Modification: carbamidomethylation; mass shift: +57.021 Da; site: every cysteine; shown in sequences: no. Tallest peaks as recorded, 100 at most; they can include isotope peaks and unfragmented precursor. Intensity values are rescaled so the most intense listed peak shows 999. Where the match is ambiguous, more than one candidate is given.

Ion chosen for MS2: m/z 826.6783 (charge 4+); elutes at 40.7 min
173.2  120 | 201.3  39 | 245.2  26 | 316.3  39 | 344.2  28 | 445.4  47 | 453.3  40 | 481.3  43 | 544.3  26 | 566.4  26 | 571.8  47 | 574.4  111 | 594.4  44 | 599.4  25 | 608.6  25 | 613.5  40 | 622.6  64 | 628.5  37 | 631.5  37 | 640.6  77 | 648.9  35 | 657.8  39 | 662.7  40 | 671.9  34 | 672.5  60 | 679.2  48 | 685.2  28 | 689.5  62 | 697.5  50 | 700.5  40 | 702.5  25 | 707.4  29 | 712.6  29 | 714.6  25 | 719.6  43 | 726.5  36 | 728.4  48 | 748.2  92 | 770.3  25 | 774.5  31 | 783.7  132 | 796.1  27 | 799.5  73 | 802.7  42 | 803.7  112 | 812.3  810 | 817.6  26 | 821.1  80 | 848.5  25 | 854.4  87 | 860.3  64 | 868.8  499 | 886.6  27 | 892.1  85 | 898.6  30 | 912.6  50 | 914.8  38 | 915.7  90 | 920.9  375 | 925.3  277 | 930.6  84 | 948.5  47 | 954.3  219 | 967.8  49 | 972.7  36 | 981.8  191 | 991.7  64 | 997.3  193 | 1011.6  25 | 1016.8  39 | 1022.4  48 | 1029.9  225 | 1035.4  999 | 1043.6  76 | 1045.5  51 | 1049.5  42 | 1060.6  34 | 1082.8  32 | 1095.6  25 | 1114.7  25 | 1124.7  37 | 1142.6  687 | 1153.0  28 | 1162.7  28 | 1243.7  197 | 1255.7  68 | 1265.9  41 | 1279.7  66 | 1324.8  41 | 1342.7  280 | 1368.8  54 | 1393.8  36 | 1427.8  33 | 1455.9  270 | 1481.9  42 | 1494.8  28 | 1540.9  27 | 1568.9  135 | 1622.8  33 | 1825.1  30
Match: SIDEVSLVRDEVLLIGATNHPDQLDAAAWR (0.99)
Calculated monoisotopic mass: 3302.6895 Da; Precursor error: -1.6 ppm; Matched intensity: 71%; Bonds covered: 21 of 29; Precursor neutral mass: 3302.684 Da
Fragment annotation: {"173.2": "a_2", "201.3": "b_2", "316.3": "b_3", "344.2": "y_2-NH3", "445.4": "b_4", "544.3": "b_5", "574.4": "y_5", "671.9": "b_12++", "689.5": "y_6", "697.5": "y_12++", "726.5": "b_7-H2O", "783.7": "y_14++", "803.7": "y_15-NH3++", "812.3": "y_15++", "854.4": "y_23+++", "868.8": "y_16++", "892.1": "y_24+++", "912.6": "y_8-H2O", "920.9": "y_25+++", "925.3": "y_17++", "930.6": "y_8", "954.3": "y_26+++", "981.8": "y_18++", "997.3": "y_27+++", "1035.4": "y_28+++", "1045.5": "y_9", "1095.6": "y_20++", "1114.7": "b_10", "1124.7": "y_10-H2O", "1142.6": "y_10", "1243.7": "b_11", "1279.7": "y_11", "1324.8": "b_12-H2O", "1342.7": "b_12", "1393.8": "y_12", "1455.9": "b_13", "1494.8": "y_13", "1540.9": "a_14", "1568.9": "b_14", "1622.8": "y_15"}

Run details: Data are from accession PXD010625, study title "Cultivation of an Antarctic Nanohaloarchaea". Sample details: run type: fraction series; organism: Candidatus Nanohaloarchaeum antarcticus with Halorubrum lacusprofundi (enrichment co-culture); material: cells (whole cell protein extract); extract: SDS-PAGE gel slice, in-gel trypsin digest; fraction: gel slice 52-95 kDa. Digestion protease: trypsin. What were the spectra measured on? Orbitrap Fusion Lumos. MS2 resolution: low (0.5 m/z tolerance).